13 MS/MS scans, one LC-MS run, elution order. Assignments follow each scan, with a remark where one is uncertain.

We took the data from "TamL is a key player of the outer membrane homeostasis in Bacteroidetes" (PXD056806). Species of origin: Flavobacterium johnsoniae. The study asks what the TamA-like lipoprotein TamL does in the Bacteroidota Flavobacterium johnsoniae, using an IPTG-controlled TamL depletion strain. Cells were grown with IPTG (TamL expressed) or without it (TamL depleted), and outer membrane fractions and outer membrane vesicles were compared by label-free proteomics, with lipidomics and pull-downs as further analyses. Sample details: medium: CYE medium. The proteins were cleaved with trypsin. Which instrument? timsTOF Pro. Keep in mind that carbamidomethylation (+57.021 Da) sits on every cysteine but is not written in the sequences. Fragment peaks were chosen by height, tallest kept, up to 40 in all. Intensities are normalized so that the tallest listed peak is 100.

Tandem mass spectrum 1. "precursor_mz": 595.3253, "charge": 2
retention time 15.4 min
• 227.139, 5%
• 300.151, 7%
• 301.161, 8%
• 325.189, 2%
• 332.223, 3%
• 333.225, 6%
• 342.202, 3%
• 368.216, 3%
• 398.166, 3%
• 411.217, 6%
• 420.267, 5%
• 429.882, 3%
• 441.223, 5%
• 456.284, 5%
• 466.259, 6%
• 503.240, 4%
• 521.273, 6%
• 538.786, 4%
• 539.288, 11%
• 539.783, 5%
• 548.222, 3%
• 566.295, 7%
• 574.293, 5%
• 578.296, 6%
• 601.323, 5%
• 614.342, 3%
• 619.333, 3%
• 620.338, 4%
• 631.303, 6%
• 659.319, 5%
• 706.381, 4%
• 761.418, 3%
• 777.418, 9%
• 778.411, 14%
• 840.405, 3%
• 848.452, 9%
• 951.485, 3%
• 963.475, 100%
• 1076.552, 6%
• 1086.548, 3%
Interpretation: LLDAASEASKGK
Chance of being right: 0.99
Chemical formula: C50H88N14O19
Matched intensity: 52%
Fragment matches:
332.223	y3
342.202	b3
466.259	b5-H2O
538.786	y11^2
601.323	y6-H2O
619.333	y6
706.381	y7
777.418	y8
840.405	b9-H2O
848.452	y9
963.475	y10
1076.552	y11

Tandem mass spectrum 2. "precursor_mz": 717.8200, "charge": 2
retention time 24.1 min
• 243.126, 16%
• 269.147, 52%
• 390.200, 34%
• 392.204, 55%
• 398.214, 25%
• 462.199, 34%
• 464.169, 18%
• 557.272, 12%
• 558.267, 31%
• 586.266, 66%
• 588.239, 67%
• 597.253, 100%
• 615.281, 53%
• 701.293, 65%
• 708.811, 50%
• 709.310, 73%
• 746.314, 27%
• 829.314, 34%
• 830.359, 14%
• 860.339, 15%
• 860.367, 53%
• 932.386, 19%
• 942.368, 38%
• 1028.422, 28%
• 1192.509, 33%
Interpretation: ELFNANCAACHK
Chance of being right: 0.90
Chemical formula: C59H91N19O19S2
Matched intensity: 40%
Fragment matches:
390.200	b3
557.272	b5-H2O
586.266	y5
588.239	y10-NH3^2
708.811	p-H2O^2
709.310	p-NH3^2
746.314	y6
860.339	y7
1028.422	y9-NH3
1192.509	y10

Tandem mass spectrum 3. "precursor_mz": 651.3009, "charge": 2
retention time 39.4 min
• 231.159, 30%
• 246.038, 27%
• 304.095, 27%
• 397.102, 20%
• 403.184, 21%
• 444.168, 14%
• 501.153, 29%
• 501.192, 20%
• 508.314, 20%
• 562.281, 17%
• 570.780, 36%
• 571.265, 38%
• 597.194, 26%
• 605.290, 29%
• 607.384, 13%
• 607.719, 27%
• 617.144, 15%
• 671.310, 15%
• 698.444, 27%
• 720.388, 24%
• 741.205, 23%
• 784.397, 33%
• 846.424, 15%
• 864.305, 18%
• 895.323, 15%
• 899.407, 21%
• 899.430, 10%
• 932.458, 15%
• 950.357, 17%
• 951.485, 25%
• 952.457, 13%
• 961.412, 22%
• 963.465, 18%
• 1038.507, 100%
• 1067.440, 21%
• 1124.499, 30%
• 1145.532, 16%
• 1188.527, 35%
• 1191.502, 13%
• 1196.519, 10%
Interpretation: ISDSDIVDYM[+15.9949]K
Chance of being right: 0.90
Chemical formula: C55H88N12O22S
Matched intensity: 12%
Fragment matches:
403.184	b4
671.310	y5
784.397	y6
899.430	y7
1188.527	y10

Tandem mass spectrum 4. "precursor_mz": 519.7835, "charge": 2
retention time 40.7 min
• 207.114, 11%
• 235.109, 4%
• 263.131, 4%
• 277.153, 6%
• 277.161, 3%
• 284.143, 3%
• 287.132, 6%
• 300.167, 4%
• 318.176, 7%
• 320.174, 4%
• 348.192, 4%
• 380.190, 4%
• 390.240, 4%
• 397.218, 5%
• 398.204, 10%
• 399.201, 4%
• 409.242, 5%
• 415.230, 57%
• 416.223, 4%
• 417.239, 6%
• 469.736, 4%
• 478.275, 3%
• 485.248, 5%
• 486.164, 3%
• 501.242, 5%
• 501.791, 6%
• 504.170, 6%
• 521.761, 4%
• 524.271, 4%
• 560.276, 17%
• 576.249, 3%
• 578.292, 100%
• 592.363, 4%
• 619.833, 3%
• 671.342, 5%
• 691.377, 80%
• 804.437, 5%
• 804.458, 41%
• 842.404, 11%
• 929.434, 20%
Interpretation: AYIIYPNGK
Chance of being right: 0.99
Chemical formula: C50H75N11O13
Matched intensity: 68%
Fragment matches:
207.114	a2
235.109	b2
277.153	int. YI
300.167	y3-H2O
318.176	y3
348.192	b3
390.240	int. YII
397.218	y4-H2O
398.204	y4-NH3
415.230	y4
578.292	y5
691.377	y6
804.458	y7

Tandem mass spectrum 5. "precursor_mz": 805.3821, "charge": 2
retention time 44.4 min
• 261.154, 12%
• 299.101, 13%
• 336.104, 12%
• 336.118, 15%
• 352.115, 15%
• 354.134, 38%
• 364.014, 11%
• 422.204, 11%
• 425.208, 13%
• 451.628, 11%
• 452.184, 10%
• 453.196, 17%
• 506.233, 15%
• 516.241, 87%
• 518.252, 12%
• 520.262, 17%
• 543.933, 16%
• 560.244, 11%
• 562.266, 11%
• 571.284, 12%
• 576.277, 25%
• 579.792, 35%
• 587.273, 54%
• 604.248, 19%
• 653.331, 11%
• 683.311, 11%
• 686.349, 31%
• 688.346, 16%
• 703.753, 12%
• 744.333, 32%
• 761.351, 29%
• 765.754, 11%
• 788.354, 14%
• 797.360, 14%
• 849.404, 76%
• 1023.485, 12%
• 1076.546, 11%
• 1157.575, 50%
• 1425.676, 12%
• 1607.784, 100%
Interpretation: GQANYNIYVAPEDR
Chance of being right: 0.90
Chemical formula: C70H104N20O24
Matched intensity: 41%
Fragment matches:
354.134	b4-NH3
425.208	y7^2
516.241	y4
587.273	y5
686.349	y6
744.333	b7-NH3
761.351	b7
849.404	y7
1023.485	b9
1076.546	y9

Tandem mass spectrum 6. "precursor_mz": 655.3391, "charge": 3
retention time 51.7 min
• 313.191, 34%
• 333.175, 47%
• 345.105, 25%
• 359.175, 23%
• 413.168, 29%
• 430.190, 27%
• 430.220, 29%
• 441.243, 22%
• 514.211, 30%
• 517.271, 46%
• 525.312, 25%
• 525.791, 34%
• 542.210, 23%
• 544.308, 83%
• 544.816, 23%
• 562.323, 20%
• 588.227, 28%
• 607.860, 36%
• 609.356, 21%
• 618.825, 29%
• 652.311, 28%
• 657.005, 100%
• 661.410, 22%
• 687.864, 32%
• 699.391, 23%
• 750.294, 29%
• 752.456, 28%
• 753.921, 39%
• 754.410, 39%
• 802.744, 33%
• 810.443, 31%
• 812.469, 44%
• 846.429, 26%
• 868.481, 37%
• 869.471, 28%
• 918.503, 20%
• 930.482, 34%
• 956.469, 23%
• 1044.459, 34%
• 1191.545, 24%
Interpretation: DNDLEYKPSQIVVSTGAK
Chance of being right: 0.90
Chemical formula: C85H138N22O31
Matched intensity: 27%
Fragment matches:
345.105	b3
441.243	int. KPSQ
544.308	y6-H2O
562.323	y6
607.860	y12^2
652.311	b11^2
750.294	b6
753.921	y14^2
810.443	y15^2
1044.459	b9-H2O

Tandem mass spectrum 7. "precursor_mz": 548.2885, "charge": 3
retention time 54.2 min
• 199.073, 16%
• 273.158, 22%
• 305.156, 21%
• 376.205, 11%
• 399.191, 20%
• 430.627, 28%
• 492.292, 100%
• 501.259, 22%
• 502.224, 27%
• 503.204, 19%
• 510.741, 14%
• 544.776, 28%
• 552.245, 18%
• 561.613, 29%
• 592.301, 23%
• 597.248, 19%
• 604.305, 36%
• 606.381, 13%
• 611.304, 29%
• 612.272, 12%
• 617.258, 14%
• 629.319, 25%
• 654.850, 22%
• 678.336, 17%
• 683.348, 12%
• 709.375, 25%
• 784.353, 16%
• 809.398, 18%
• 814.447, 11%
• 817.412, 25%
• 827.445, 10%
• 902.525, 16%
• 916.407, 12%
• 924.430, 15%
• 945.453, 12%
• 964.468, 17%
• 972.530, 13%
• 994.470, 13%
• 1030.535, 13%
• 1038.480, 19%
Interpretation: IHQIDTTDNIVAFR
Chance of being right: 0.60
Fragment matches:
305.156	y2-NH3
376.205	y3-NH3
492.292	b4
510.741	b9-H2O^2
817.412	y7-NH3
924.430	b8
1038.480	b9

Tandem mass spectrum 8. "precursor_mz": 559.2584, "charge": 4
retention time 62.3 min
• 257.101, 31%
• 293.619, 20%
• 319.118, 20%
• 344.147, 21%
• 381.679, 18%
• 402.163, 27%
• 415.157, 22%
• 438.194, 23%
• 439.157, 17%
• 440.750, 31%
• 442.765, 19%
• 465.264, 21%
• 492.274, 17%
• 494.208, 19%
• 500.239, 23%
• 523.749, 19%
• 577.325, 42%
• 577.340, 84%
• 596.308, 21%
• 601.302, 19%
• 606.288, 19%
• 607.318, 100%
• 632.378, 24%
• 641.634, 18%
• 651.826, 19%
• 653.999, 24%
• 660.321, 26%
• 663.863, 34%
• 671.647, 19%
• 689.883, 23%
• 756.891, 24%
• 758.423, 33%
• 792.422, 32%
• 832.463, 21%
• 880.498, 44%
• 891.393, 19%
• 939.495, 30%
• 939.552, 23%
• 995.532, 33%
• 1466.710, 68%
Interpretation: TSSGSGSGFFDQHFSQPFSVK
Chance of being right: 0.90
Chemical formula: C100H140N26O33
Matched intensity: 23%
Fragment matches:
402.163	b5-H2O
577.340	y5
660.321	y11^2
792.422	y7
939.495	y8
1466.710	y12

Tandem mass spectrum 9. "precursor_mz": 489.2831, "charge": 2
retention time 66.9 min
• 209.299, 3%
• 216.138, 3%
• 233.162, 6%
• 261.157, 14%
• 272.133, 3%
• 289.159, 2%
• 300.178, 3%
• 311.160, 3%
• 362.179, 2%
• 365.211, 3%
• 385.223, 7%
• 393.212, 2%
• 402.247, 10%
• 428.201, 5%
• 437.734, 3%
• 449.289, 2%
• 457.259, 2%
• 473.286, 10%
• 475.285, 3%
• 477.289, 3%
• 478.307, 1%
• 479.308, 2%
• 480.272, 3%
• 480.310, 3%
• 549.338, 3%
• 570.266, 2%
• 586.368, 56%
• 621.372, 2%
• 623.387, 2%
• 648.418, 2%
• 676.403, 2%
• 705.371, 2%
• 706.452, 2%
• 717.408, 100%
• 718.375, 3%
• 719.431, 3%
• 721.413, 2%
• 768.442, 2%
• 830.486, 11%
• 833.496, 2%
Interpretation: FIMLAINR
Chance of being right: 0.99
Chemical formula: C45H76N12O10S
Matched intensity: 75%
Fragment matches:
233.162	a2
261.157	b2
272.133	y2-NH3
289.159	y2
385.223	y3-NH3
402.247	y3
473.286	y4
480.272	p-H2O^2
586.368	y5
717.408	y6
830.486	y7

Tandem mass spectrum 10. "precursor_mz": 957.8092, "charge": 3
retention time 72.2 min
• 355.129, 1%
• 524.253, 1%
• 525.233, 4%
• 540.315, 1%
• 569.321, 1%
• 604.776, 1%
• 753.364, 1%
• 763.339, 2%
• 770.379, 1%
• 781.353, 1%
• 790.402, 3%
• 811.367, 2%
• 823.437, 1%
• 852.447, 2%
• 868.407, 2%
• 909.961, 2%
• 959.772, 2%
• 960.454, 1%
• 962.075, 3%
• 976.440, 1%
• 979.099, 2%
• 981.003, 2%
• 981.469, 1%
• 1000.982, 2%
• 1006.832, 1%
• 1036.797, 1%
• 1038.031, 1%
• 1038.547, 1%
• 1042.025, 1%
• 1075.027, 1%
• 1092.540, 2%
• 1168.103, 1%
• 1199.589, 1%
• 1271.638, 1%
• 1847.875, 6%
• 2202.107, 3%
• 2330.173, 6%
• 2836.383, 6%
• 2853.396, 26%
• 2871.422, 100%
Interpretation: QDQGLQQIIILHEEGDTYANDITTR
Chance of being right: 0.90
Chemical formula: C122H195N35O45
Matched intensity: 66%
Fragment matches:
355.129	b3-NH3
524.253	b5-H2O
525.233	b5-NH3
604.776	y11-H2O^2
781.353	b7-NH3
790.402	y7
811.367	y14^2
823.437	b14^2
981.003	y17^2
1092.540	y19-H2O^2
1847.875	y16
2202.107	y19
2330.173	y20
2871.422	p

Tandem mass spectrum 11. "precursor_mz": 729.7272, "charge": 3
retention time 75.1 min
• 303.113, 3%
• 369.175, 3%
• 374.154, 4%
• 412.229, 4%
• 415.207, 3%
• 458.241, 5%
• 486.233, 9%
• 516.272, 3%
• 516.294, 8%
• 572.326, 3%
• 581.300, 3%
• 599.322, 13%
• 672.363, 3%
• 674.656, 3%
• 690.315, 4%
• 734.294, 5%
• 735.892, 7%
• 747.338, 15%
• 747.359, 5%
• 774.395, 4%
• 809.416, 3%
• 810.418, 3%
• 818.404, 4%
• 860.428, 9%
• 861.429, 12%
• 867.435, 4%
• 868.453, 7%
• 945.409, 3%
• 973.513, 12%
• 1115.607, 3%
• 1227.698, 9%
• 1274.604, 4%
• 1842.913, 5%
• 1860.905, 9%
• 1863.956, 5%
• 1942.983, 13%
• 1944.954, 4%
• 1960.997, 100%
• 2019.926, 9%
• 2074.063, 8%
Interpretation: ILPETYGADLGINWKPFPR
Chance of being right: 0.90
Chemical formula: C104H155N25O27
Matched intensity: 46%
Fragment matches:
516.294	y4
735.892	y13^2
774.395	b7
1227.698	y10
1863.956	y16
1942.983	y17-H2O
1960.997	y17
2074.063	y18
Another precursor seems to contribute: IADWIIGNWENK (2+, m/z 729.87): b4 486.233, b5 599.322, y5 690.315, y6 747.338, y7 860.428, y8 973.513

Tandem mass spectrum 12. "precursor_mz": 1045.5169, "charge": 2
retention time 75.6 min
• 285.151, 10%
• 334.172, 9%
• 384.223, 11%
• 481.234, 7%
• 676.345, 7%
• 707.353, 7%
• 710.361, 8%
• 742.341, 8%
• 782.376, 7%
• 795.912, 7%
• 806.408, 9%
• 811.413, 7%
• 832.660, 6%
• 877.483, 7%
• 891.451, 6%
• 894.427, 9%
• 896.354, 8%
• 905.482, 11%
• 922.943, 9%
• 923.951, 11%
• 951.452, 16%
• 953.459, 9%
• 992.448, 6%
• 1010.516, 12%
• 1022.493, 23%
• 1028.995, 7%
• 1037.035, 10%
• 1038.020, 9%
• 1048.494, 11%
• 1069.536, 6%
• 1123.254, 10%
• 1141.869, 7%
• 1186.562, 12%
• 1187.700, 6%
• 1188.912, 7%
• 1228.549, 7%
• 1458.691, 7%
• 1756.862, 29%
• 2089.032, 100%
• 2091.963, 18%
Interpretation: VFSPVFEVYAGGENIGNYK
Chance of being right: 0.90
Chemical formula: C98H140N22O29
Matched intensity: 25%
Fragment matches:
334.172	b3
481.234	y4
806.408	b7
877.483	a8
894.427	y8
905.482	b8
951.452	y9
1022.493	y10
1756.862	y16

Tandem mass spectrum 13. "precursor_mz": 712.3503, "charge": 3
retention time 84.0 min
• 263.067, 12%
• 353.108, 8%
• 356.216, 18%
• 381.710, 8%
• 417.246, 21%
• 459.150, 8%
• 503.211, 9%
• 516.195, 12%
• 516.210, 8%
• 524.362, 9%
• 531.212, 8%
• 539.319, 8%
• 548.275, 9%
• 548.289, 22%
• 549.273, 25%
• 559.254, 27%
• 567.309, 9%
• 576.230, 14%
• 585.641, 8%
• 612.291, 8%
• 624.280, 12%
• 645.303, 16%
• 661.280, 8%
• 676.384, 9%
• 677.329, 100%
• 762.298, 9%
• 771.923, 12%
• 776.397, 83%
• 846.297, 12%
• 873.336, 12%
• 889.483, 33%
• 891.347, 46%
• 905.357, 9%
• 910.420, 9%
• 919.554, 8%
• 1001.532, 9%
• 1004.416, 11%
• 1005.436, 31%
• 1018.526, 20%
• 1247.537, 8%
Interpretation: VDM[+15.9949]VDDAELLELVEMEIR
Chance of being right: 0.99
Chemical formula: C90H151N21O34S2
Matched intensity: 55%
Fragment matches:
356.216	int. ELL
417.246	y3
548.289	y4
576.230	b5
677.329	y5
762.298	b7
776.397	y6
873.336	b8-H2O
889.483	y7
891.347	b8
1004.416	b9
1018.526	y8